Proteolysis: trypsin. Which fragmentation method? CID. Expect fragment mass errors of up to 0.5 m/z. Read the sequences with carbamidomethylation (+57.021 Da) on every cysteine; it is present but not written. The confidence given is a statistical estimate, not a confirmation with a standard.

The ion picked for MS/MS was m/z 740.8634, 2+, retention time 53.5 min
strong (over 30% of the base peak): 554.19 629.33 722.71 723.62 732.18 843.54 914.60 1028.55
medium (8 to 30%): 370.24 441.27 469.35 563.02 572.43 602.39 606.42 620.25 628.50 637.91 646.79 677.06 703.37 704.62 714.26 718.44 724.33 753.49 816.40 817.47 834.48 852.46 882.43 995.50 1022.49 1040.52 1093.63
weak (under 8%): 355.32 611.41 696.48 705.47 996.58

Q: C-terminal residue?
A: K (lysine).

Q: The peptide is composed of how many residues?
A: Length: 14 residues.

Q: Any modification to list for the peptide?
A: Yes; a heavy SILAC label on K14.

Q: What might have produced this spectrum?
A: STTYNATIGMATNK(+8) - 99%

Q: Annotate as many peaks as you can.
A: y3 at 370.24, y4 at 441.27, y5 at 572.43, y6 at 629.33, y8 at 843.54, y9 at 914.60, y10 at 1028.55, y12 2+ at 646.79, b8 at 852.46, b10 at 1040.52, y6-H2O at 611.41, b6-H2O at 620.25, b8-H2O at 834.48, b10-H2O at 1022.49, b11-H2O at 1093.63, precursor-H2O 2+ at 732.18

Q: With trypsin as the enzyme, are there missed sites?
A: Count: 0.

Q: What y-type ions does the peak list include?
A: y3, y4, y5, y6, y8, y9, y10 and y12.

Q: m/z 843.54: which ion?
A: mz=843.54; ion=y8; description=the last 8 residues (TIGMATNK), charge 1+

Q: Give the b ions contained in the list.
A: b8 and b10.